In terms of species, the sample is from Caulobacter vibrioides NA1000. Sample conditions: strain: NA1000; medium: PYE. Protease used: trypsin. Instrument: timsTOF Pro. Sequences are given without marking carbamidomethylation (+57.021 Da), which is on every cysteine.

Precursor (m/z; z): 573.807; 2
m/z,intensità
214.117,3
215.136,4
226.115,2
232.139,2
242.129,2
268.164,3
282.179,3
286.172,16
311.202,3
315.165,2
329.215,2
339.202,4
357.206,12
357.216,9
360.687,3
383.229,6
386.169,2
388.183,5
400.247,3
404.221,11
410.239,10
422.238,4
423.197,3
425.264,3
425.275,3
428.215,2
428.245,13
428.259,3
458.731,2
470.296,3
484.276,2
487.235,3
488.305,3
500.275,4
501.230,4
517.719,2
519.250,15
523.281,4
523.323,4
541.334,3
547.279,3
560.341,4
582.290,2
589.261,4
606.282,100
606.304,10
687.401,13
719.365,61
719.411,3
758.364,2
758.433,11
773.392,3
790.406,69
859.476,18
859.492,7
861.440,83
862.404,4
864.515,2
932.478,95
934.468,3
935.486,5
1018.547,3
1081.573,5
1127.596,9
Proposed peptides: {"TLAAAISDQTR": "secure"}
PTMs: none; Elemental formula: C47H83N15O18; Calculated mass: 1145.6041 Da; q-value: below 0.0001; Termini: one end was not made by the enzyme; Residues whose order the peaks leave open: Q9-R11
Explained peaks: {"214.117": "int AAA", "215.136": "b2", "268.164": "b3-H2O", "286.172": "b3", "329.215": "a4", "339.202": "b4-H2O", "357.216": "b4", "404.221": "y3", "410.239": "b5-H2O", "428.245": "b5", "519.250": "y4", "523.281": "y10²⁺", "523.323": "b6-H2O", "541.334": "b6", "589.261": "y5-NH3", "606.282": "y5", "719.365": "y6", "773.392": "y7-NH3", "790.406": "y7", "861.440": "y8", "932.478": "y9"}